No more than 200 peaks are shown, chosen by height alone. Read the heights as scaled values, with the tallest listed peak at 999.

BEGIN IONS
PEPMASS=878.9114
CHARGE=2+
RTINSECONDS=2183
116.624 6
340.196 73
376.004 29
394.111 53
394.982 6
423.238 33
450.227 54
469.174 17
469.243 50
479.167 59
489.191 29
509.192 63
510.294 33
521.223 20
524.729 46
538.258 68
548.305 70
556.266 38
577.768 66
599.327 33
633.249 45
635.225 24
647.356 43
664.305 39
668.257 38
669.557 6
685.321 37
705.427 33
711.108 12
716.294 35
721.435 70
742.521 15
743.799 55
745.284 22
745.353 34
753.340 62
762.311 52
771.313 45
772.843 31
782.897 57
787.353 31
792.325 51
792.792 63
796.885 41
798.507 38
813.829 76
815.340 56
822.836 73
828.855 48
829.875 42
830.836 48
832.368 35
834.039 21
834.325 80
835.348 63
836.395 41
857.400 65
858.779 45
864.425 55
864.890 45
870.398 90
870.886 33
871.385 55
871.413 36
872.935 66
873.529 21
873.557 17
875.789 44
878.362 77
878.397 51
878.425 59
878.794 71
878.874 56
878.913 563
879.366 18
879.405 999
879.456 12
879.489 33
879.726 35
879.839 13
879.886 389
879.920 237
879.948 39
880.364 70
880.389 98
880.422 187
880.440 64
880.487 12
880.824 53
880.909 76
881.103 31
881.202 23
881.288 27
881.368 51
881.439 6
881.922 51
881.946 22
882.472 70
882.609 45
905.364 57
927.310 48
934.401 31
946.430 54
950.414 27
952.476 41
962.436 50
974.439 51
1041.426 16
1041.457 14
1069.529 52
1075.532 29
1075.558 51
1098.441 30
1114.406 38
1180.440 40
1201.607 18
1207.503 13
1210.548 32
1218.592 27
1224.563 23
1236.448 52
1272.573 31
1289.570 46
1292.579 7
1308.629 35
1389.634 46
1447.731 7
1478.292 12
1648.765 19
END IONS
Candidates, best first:
#1 PAAQTSFEDYVVNTSK (0.30)
Assigned peaks: 469.243 b5, 538.258 b6-H2O, 548.305 y5, 556.266 b6, 685.321 b7-H2O, 815.340 b8-NH3, 832.368 b8, 870.398 precursor-NH3^2+, 878.913 precursor^2+, 1308.629 b12, 1389.634 y12

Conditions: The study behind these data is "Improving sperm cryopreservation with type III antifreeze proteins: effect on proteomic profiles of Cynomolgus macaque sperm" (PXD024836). Peptides were generated by digestion with trypsin. Acquisition instrument: timsTOF Pro.